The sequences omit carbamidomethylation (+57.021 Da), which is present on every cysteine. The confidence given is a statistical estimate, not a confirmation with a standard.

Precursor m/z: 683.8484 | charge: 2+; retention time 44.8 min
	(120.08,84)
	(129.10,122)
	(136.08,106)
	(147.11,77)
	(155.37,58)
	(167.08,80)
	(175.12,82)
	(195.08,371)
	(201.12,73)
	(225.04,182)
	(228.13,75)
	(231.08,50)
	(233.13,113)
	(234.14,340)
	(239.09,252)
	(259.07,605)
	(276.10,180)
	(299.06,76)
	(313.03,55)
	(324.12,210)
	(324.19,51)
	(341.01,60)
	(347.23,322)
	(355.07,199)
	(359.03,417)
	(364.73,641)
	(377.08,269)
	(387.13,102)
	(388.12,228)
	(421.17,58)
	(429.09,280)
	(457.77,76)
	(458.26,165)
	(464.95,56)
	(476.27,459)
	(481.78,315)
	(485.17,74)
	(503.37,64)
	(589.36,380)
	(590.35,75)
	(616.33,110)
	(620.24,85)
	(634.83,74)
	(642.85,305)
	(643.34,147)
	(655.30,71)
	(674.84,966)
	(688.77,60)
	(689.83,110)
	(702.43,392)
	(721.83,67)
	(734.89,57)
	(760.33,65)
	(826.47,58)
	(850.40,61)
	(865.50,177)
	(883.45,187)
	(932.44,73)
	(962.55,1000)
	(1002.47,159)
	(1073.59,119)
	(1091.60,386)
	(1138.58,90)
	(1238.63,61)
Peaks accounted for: y1 = 147.11, y2 = 234.14, y3 = 347.23, y4 = 476.27, y5 = 589.36, y6 = 702.43, y7 = 865.50, y8 = 962.55, y8^2 = 481.78, y9 = 1091.60, y10 = 1238.63, b2 = 276.10, y1-H2O = 129.10, y4-H2O = 458.26, y9-H2O = 1073.59, b2-NH3 = 259.07, b3-H2O = 387.13, b3-NH3 = 388.12, b4-NH3 = 485.17, b6-H2O = 760.33, b8-H2O = 1002.47, precursor-H2O^2 = 674.84, internal LS = 201.12, internal PYLIE = 616.33, immonium Y = 136.08
Peptide matches:
  QM[Oxidation]EPYLIELSK | 0.99
Mods: oxidation on M2
Formula: C61H99N13O20S
Calculated mass: 1365.6850 Da
Error: -2.0 ppm
Share of listed intensity explained: 56%
Bonds covered: 10 of 10
Protein match: Diphthine--ammonia ligase (DPH6, Q7L8W6)
Protein positions: 182-192
Organism: Homo sapiens
Observed mass: 1365.682 Da
Residues whose order the peaks leave open: none

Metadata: The analysed material came from Homo sapiens. Which fragmentation method? HCD.